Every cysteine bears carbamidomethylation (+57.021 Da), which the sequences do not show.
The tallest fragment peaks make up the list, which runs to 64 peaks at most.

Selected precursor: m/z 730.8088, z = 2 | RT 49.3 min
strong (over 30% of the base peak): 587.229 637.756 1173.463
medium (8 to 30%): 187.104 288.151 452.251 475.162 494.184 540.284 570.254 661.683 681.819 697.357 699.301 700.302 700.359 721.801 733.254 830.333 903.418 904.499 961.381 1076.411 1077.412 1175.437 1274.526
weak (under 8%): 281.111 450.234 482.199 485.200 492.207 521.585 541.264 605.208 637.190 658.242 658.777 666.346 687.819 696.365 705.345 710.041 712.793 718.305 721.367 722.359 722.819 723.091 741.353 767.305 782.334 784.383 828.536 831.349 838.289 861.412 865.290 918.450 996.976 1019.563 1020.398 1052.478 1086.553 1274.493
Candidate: SVTPDMMEEMYK
Confidence: high
Mods: none
Elemental formula: C61H97N13O22S3
Error: -0.2 ppm
Intensity explained: 48%
From protein: Large ribosomal subunit protein uL18 (RPL5, P46777)
Species: Homo sapiens
Observed mass: 1459.603 Da
Specificity: one end was not made by the enzyme
Order taken from the database: S1-V2, M10-K12
Fragment assignments: 570.254 (y4+) | 699.301 (y5+) | 830.333 (y6+) | 961.381 (y7+) | 1076.411 (y8+) | 1173.463 (y9+) | 587.229 (y9++) | 1274.526 (y10+) | 637.756 (y10++) | 288.151 (b3+) | 1020.398 (b9+) | 721.801 (p-H2O++) | 733.254 (int(PDMMEE))

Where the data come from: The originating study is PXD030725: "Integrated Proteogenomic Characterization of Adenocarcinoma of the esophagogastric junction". Material from Homo sapiens was analysed. Sample details: material: esophagogastric junction tissue. The proteins were cleaved with trypsin. Acquisition instrument: autoflex.